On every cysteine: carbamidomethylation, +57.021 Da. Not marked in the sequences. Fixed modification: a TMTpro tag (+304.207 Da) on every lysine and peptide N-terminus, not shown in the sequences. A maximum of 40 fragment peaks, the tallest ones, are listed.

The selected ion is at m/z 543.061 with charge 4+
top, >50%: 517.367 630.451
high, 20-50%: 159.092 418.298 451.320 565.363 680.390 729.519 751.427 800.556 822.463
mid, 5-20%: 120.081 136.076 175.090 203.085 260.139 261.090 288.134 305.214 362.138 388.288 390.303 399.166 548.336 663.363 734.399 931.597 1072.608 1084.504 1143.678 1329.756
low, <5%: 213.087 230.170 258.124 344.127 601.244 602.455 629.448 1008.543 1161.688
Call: IVLVAMETWAADNK
Estimated probability: 0.99
Chemical formula: C86[13C]14H163N19[15N]4O27S | Calculated mass: 2168.2161 Da | Intensity explained: 90% | Backbone bonds with an ion: 12 of 13 | Observed mass: 2168.215 Da | Order not fixed by the main ion series: E7-T8
Explained peaks: y1 (451.320) | y2 (565.363) | y3 (680.390) | y4 (751.427) | y5 (822.463) | y6 (1008.543) | b1 (418.298) | b2 (517.367) | b3 (630.451) | b4 (729.519) | b5 (800.556) | b6 (931.597) | b8 (1161.688) | y2-NH3 (548.336) | y3-NH3 (663.363) | y4-NH3 (734.399) | b8-H2O (1143.678) | b9-H2O (1329.756) | a1 (390.303) | a3 (602.455) | internal-AM-CO (175.090) | internal-AM (203.085) | internal-WA (258.124) | internal-TW-CO (260.139) | internal-ME (261.090) | internal-TW (288.134) | internal-MET-H2O (344.127) | internal-MET (362.138) | Imm-W (159.092) | intact tag (305.214)

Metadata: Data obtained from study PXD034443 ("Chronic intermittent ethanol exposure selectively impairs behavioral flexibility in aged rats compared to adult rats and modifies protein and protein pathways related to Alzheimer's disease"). The origin of the sample is Rattus norvegicus. Sample conditions: material: hippocampus; time: young adult (8 weeks old at start); tmt mix: ethanol gavage and water gavage rats; fraction: 17. Protease used: trypsin. Data were collected on Q Exactive HF.